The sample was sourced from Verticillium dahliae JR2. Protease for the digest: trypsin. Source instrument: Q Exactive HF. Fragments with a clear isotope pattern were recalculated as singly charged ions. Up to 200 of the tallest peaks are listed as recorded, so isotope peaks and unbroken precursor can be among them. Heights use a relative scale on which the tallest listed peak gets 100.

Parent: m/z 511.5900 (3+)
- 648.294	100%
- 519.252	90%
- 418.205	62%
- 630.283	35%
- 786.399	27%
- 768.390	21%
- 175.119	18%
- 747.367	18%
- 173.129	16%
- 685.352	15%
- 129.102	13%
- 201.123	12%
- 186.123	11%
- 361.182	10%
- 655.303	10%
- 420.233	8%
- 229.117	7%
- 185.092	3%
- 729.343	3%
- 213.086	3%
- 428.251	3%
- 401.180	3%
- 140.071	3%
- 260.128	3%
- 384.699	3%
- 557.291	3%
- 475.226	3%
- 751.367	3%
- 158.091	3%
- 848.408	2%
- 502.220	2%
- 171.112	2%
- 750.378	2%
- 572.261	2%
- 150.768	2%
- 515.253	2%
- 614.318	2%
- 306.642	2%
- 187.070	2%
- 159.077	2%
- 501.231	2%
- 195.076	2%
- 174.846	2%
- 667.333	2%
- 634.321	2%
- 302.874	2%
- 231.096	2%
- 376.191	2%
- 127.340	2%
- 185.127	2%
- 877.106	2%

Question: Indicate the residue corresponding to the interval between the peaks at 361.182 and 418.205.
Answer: The spacing comes out at 57.023. That corresponds to glycine (G), residue mass 57.021.

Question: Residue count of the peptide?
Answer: Length: 15 residues.

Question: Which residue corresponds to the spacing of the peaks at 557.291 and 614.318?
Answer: The peaks are 57.027 apart, matching glycine (G) with residue mass 57.021.

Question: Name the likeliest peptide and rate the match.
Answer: IGKEEGATVETGGER (confidence 0.99)

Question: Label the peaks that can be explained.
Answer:
y6 648.294
y5 519.252
y4 418.205
y6-H2O 630.283
b8 786.399
b8-H2O 768.390
y1 175.119
y7 747.367
internal TV-CO 173.129
b7 685.352
internal TV 201.123
internal GK 186.123
y3 361.182
internal VE 229.117
y7-H2O 729.343
internal ET-H2O 213.086
b4 428.251
y4-NH3 401.180
y5++ 260.128
b8-H2O++ 384.699
b5 557.291
y1-NH3 158.091
y8 848.408
y5-NH3 502.220
b2 171.112
b6 614.318
internal EG 187.070
internal TG 159.077
b7-H2O 667.333
internal ET 231.096

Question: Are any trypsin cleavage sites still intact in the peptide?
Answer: 1, namely after K3.

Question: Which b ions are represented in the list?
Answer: b2, b4, b5, b6, b7 and b8.